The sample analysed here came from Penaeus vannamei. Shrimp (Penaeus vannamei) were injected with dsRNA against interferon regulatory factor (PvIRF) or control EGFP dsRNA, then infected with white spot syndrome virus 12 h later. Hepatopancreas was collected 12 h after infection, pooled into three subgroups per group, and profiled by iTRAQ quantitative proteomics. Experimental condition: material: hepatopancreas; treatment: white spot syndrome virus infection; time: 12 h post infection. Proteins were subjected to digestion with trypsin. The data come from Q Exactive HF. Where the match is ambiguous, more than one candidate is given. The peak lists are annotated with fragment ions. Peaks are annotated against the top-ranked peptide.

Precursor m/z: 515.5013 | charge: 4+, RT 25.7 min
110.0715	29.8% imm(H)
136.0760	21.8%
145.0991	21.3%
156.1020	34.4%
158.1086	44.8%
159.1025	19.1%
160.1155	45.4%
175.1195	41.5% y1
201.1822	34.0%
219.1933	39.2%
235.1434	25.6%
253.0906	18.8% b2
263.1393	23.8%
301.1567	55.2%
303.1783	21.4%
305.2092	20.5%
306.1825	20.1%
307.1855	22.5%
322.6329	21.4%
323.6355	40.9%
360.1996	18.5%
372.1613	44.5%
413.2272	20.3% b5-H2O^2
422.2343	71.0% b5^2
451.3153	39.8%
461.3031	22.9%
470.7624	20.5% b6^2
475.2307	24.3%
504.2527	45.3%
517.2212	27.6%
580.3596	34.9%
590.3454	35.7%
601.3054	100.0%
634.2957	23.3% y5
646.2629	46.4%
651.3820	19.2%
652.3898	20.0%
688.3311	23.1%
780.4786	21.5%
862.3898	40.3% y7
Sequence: DHTGK(+304.21)PPC(+57.02)PMDC(+57.02)AIR - 0.85
Mods: an iTRAQ 8-plex tag on K5, carbamidomethylation on C8 and carbamidomethylation on C12 | Elemental formula: C78[13C]7H139N26[15N]O26S3 | Error: +0.4 ppm | Explained intensity: 20% | Bonds covered: 6 of 14 | Protein match: Pacifastin light chain (C7M84_012148, A0A423SZH0) | Protein positions: 1201-1215 | Species: Penaeus vannamei | Precursor neutral mass: 2057.976 Da | Stretches of unproven order: D1-H2, T3-K5, P7-C8, P9-M10, D11-I14